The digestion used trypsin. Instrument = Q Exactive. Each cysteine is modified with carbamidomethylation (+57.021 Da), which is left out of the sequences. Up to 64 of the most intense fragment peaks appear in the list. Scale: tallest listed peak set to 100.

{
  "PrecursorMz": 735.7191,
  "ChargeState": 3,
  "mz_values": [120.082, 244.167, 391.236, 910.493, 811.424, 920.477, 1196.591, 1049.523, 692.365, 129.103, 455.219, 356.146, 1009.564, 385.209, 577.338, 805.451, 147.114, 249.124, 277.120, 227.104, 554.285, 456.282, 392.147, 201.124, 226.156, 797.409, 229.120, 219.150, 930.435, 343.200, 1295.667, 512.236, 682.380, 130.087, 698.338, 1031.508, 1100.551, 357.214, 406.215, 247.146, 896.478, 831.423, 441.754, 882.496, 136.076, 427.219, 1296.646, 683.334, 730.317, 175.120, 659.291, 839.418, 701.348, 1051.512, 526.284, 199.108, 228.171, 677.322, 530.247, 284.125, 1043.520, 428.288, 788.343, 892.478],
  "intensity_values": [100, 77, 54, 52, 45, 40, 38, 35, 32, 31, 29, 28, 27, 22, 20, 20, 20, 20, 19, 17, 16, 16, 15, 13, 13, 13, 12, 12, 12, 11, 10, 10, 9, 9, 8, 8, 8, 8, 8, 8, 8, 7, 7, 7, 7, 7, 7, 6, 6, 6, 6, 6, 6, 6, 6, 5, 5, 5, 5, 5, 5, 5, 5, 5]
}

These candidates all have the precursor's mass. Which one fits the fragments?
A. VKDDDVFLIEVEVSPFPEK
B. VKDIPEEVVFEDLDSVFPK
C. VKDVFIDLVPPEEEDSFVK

The answer is B, VKDIPEEVVFEDLDSVFPK. Matched b and y fragment ions: 3 for A, 18 for B and 3 for C.

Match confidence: 99%
Ions assigned: 147.114 = y1+, 244.167 = y2+, 391.236 = y3+, 577.338 = y5+, 692.365 = y6+, 805.451 = y7+, 920.477 = y8+, 1049.523 = y9+, 1196.591 = y10+, 1295.667 = y11+, 228.171 = b2+, 343.200 = b3+, 456.282 = b4+, 682.380 = b6+, 811.424 = b7+, 406.215 = b7++, 910.493 = b8+, 1009.564 = b9+, 129.103 = y1-H2O+, 130.087 = y1-NH3+, 226.156 = y2-H2O+, 1031.508 = y9-H2O+, 892.478 = b8-H2O+, 428.288 = a4+, 882.496 = a8+, 199.108 = PE-CO internal, 201.124 = DI-CO internal, 219.150 = VF-CO internal, 227.104 = PE internal, 229.120 = DI internal, 247.146 = VF internal, 249.124 = FE-CO internal, 277.120 = FE internal, 356.146 = PEE internal, 357.214 = KDI internal, 392.147 = FED internal, 455.219 = DIPE internal, 554.285 = PEEVV internal, 120.082 = imm(F)